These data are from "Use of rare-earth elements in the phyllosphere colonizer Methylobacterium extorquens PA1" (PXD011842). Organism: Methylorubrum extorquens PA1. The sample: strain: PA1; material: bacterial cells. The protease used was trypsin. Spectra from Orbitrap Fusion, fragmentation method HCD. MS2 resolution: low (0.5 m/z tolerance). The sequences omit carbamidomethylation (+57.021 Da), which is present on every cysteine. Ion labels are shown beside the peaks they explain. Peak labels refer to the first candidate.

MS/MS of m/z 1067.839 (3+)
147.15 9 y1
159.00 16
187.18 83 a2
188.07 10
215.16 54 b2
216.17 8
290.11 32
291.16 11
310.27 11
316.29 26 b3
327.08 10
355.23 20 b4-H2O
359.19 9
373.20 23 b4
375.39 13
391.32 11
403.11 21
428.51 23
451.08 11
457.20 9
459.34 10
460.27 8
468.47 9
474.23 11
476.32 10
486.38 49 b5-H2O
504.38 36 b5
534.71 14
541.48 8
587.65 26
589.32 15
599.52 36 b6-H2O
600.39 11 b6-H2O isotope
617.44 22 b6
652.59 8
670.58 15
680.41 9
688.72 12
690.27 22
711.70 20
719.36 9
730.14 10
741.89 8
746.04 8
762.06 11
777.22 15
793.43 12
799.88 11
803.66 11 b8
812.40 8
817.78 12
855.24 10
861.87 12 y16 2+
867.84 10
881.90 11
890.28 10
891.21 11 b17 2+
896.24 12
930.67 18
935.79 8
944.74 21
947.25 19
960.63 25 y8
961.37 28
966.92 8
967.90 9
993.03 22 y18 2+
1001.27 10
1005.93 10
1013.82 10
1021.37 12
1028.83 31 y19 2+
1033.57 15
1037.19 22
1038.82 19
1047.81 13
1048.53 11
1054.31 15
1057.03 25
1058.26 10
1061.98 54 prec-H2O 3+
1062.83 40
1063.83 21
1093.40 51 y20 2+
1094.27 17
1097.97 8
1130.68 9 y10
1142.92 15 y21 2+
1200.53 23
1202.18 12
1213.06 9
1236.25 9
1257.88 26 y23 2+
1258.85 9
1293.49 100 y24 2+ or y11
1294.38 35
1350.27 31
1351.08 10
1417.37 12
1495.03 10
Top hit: TLTGMIADDVEAFDAVMGAYGLPKNTDEEK
Probability: 99%
Formula: C138H217N33O50S2
Cleavages seen: 16 of 29
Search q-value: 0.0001